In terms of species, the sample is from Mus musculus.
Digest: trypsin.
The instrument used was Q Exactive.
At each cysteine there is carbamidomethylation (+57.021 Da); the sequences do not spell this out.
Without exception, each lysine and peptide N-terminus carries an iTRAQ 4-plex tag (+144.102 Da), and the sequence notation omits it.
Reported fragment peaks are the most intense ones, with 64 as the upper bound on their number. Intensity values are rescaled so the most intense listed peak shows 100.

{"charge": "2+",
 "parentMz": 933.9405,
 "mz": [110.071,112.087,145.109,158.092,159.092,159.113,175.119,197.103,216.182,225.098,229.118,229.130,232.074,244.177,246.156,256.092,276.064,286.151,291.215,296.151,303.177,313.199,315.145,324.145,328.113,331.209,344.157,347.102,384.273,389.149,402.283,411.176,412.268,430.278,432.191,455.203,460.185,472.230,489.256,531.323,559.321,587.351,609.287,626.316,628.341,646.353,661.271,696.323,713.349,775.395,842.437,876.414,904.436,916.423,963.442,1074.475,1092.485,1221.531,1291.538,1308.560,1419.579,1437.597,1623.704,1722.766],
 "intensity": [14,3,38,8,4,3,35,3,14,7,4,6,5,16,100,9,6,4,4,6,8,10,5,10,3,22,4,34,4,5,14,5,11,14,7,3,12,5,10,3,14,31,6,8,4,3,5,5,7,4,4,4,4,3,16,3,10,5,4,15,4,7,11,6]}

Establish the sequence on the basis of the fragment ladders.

Precursor m/z = 933.9405, charge = 2+, neutral mass = 1865.866 Da.

y series, reading in from the C-terminus, initial value water plus a proton (19.018):
y1 175.119: +156.101 = R
y2 303.177: +128.058 = Q
y3 489.256: +186.079 = W
y4 626.316: +137.060 = H
y5 713.349: +87.033 = S
y6 876.414: +163.065 = Y
y7 963.442: +87.028 = S
y8 1092.485: +129.043 = E
y9 1221.531: +129.046 = E
y10 1308.560: +87.029 = S
y11 1437.597: +129.037 = E
y13 1623.704: +186.107 = a gap that fits S + V (order open)
Last y ion to MH+: 243.17 = V with the terminal +144.10

b ladder from the N-terminus, baseline proton = 1.007:
b1 244.177: +243.170 = V with the terminal +144.10
b2 331.209: +87.032 = S
b3 430.278: +99.069 = V
b4 559.321: +129.043 = E
b5 646.353: +87.032 = S
b6 775.395: +129.042 = E
b7 904.436: +129.041 = E

Calculated mass 1865.867 Da; matched peptide VSVESEESYSHWQR.

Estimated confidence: 99%
Labelled peaks: 175.119 -> y1, 303.177 -> y2, 489.256 -> y3, 626.316 -> y4, 713.349 -> y5, 876.414 -> y6, 963.442 -> y7, 1092.485 -> y8, 1221.531 -> y9, 1308.560 -> y10, 1437.597 -> y11, 1623.704 -> y13, 244.177 -> b1, 331.209 -> b2, 430.278 -> b3, 559.321 -> b4, 646.353 -> b5, 775.395 -> b6, 904.436 -> b7, 158.092 -> y1-NH3, 286.151 -> y2-NH3, 472.230 -> y3-NH3, 609.287 -> y4-NH3, 696.323 -> y5-NH3, 1074.475 -> y8-H2O, 1291.538 -> y10-NH3, 1419.579 -> y11-H2O, 313.199 -> b2-H2O, 412.268 -> b3-H2O, 628.341 -> b5-H2O, 216.182 -> a1, 402.283 -> a3, 531.323 -> a4, 197.103 -> SH-CO internal, 225.098 -> SH internal, 229.118 -> VE internal, 296.151 -> HW-CO internal, 315.145 -> WQ internal, 324.145 -> HW internal, 411.176 -> SHW internal, 110.071 -> imm. H, 112.087 -> imm. R-NH3, 159.092 -> imm. W, 145.109 -> intact tag